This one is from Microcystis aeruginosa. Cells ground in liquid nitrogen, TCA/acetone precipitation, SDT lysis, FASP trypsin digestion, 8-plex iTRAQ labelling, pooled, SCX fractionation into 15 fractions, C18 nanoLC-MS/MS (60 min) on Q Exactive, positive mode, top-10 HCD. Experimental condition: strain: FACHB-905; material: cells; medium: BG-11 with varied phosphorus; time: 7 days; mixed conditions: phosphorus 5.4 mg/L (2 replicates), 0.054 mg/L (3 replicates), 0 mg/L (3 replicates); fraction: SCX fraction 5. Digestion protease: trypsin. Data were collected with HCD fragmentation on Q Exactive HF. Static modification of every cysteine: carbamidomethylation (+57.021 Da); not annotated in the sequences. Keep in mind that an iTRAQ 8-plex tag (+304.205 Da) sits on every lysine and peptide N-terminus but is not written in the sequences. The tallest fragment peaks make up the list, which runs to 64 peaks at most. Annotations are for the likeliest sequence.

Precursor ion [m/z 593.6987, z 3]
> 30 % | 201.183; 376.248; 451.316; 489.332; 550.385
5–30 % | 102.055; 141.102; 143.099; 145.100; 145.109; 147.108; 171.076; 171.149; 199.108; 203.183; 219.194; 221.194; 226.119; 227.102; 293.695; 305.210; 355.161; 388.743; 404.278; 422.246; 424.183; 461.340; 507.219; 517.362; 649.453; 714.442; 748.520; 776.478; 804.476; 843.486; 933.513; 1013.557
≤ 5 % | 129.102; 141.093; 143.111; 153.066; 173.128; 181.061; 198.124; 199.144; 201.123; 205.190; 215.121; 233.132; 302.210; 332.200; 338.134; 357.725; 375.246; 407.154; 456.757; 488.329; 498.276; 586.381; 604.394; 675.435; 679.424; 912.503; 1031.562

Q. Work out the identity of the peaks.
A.
y1	451.316
y2	550.385
y3	649.453
y4	748.520
b1	376.248
b2	489.332
b3	586.381
b4	714.442
b5	843.486
b7	1031.562
b6-H2O	912.503
b7-H2O	1013.557
a2	461.340
int(VV-CO)	171.149
int(TV-CO)	173.128
int(PQ-CO)	198.124
int(VV)	199.144
int(TV)	201.123
int(PQ)	226.119
int(PQE)	355.161
imm(E)	102.055
tag ion	305.210

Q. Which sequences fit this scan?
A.
  ALPQESTVVVK | near certain
Likely interfering peptide: VISAEEAPEVK (3+), giving b2 517.362, b3 604.394, b4 675.435, y3 679.424, y4 776.478, b5 804.476, b6 933.513